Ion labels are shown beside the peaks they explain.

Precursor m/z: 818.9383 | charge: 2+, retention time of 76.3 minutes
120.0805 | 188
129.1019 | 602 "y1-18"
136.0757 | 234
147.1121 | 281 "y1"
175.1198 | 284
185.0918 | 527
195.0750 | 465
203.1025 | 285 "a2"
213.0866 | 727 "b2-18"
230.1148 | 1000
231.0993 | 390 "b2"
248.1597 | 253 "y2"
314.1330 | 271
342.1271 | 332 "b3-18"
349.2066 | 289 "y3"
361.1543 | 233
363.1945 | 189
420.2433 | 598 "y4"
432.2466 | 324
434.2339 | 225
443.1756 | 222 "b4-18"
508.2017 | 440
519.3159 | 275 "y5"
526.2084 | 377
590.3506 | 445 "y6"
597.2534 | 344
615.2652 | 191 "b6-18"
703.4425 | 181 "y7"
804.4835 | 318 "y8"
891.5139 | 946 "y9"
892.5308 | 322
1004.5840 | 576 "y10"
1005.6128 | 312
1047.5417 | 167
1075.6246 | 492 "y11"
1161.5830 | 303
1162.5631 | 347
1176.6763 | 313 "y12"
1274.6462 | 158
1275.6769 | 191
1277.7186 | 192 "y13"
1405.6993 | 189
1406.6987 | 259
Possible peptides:
* ETETTALSTIAVATTK - good, 90%
Modifications: none | Elemental formula: C69H121N17O28 | Mass error: +3.3 ppm | Bonds covered: 14 of 15 | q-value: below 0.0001 | Source protein: Titin (Ttn, A0A8I5ZU83) | Taxon: Rattus norvegicus | Observed mass: 1635.862 Da | Order not shown by the fragments: E1-T2
Further peaks fit a co-eluting peptide: TQMLDQEELLASTR/2 at m/z 817.90, with 175.12 = y1 | 230.11 = b2 | 361.15 = b3 | 363.19 = y3 | 434.23 = y4 | 1274.65 = y11 | 1405.70 = y12

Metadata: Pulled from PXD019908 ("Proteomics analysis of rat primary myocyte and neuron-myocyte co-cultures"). Source organism: Rattus norvegicus. The proteins were cleaved with trypsin. These spectra were measured on Q Exactive.